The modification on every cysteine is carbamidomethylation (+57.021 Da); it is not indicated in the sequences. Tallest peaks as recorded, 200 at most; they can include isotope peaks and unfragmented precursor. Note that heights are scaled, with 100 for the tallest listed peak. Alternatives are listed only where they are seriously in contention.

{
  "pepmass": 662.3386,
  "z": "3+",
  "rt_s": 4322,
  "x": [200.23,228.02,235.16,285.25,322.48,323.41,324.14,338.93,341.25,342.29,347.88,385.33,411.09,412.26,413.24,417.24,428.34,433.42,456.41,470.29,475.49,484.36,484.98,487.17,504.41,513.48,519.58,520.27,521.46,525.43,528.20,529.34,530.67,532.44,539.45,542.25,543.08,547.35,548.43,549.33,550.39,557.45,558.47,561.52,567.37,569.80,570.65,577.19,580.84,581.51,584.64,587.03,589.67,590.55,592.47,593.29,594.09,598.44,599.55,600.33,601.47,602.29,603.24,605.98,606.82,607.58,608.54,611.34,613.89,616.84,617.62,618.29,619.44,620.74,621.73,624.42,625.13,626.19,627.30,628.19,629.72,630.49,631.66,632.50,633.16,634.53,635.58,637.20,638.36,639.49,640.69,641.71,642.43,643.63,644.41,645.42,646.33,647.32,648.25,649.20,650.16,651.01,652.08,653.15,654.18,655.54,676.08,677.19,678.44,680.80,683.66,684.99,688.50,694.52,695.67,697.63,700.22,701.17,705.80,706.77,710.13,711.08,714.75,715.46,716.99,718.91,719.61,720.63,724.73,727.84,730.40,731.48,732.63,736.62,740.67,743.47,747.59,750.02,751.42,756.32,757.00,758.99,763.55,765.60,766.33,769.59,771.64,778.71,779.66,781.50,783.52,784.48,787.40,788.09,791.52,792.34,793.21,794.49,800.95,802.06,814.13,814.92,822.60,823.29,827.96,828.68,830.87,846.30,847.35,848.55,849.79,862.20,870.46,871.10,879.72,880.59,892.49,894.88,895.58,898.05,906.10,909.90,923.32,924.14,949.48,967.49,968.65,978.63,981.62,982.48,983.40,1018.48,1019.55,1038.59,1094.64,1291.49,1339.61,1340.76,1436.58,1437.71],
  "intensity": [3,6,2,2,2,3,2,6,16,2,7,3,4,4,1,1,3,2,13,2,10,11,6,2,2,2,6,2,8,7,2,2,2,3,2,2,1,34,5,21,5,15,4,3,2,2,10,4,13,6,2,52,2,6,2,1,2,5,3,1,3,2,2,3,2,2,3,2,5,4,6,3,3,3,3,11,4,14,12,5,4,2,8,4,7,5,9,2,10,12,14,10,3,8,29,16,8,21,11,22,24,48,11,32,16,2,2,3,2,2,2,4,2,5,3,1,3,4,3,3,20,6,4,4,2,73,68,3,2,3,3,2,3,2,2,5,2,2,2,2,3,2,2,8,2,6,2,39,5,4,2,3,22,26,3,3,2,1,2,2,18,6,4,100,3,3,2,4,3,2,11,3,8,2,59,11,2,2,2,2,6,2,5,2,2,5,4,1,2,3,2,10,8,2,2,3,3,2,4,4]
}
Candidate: NLIAHPAEGDWSHTAPLR
Certainty: very strong
Mods: none; Elemental formula: C88H133N27O26; Calculated monoisotopic mass: 1983.9915 Da; Error: +1.2 ppm; Cleavages seen: 14 of 17; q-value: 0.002; Protein: DNA polymerase delta catalytic subunit (POL3, P15436); Species: Saccharomyces cerevisiae; Order not shown by the fragments: A7-E8, G9-D10, L17-R18
Interpreted peaks:
- y(15)²⁺, 823.29
- y(13)²⁺, 718.91
- y(16)²⁺, 879.72
- y(16)³⁺, 587.03
- y(14)-H2O²⁺, 778.71
- y(14)²⁺, 787.40
- b(5), 549.33
- y(13)-H2O²⁺, 710.13
- y(15)-H2O²⁺, 814.13
- b(3), 341.25
- y(5), 557.45
- y(4), 456.41
- b(16)²⁺, 849.79
- y(8)²⁺, 484.36
- y(17)³⁺, 624.42
- b(10), 1018.48
- y(10)²⁺, 570.65
- a(5), 521.46
- y(16)-H2O²⁺, 870.46
- b(10) iso1, 1019.55
- y(6), 694.52
- b(5) iso1, 550.39
- y(8), 967.49
- b(4), 412.26
- y(7), 781.50
- y(5) iso1, 558.47
- y(3), 385.33
- a(2), 200.23
- y(6) iso1, 695.67
- y(12), 1339.61
- y(12) iso1, 1340.76
- b(4) iso1, 413.24

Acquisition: Organism: Saccharomyces cerevisiae. Sample details: run type: fraction series; material: daughter cells; time: one synchronized cell cycle from virgin G1 cells; fraction: 13. The sample was digested using trypsin. Instrument of acquisition: LTQ Orbitrap. The fragment scans are low resolution (about ±0.5 m/z).